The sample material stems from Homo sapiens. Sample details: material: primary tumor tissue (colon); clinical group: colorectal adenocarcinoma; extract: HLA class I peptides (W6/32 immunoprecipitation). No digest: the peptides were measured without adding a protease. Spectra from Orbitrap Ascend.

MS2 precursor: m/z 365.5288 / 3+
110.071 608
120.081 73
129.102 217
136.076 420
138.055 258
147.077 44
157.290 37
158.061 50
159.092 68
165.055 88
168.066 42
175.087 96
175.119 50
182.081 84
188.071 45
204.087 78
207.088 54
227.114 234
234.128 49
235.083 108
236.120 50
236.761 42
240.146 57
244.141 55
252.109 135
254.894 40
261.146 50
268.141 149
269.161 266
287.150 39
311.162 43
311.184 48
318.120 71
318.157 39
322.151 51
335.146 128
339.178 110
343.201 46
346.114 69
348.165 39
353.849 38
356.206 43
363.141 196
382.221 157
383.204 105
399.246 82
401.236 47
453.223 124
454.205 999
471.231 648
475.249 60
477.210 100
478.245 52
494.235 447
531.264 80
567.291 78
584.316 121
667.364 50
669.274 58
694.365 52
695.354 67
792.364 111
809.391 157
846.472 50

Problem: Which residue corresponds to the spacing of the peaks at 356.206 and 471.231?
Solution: For a gap of 115.025, the match is aspartate (D), with residue mass 115.027.

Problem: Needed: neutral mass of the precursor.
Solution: A neutral mass of 1093.565 Da follows from (m/z − 1.00728) × 3.

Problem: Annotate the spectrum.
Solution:
269.161,y2
383.204,y3
356.206,b3
471.231,b4
236.120,b4(2+)
584.316,b5
494.235,y4-17
475.249,y8-17(2+)
268.141,b2-17
339.178,b3-17
453.223,b4-18
454.205,b4-17
227.114,b4-18(2+)
567.291,b5-17
694.365,b6-18
695.354,b6-17
809.391,b7-17
252.109,internal NH
110.071,immonium H

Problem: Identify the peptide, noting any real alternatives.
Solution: QRADLQNHL (confidence 0.99)